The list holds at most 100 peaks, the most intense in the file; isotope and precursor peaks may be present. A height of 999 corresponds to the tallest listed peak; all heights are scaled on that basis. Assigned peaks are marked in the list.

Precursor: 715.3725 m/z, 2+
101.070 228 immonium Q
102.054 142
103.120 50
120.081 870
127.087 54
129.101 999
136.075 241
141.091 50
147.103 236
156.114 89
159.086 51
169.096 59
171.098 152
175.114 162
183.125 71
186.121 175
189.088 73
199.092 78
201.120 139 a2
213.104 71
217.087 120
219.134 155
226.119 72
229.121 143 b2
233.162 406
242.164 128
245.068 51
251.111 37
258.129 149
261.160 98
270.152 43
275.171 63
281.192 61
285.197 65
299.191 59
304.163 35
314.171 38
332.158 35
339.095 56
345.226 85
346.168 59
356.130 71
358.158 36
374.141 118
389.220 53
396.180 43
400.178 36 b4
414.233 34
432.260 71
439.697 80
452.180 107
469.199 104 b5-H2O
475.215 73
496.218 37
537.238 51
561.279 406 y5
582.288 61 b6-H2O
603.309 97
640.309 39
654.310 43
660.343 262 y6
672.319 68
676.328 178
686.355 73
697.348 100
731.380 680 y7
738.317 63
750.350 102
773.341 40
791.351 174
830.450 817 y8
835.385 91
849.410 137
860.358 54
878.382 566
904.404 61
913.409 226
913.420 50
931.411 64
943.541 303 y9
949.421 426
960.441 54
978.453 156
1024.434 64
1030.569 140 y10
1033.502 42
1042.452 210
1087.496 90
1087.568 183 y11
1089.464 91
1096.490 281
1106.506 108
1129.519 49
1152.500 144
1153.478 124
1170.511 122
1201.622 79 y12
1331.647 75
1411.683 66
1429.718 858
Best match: LDNGSIVAVSQGNR
Estimated confidence: 0.99
Elemental formula: C58H100N20O22
Calculated mass: 1428.7321 Da
Precursor error: -1.2 ppm
Cleavages seen: 8 of 13
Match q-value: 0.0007
Precursor neutral mass: 1428.730 Da
Another precursor seems to contribute: GKLDEEYSEFASDDEKER, 3+, precursor 716.32. Ions: y2 304.163, b4 414.233, y3 432.260, b6 672.319, y5 676.328, y6 791.351, b7 835.385, y7 878.382, y8 949.421, y9 1096.490

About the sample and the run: Protein digestion was performed with trypsin.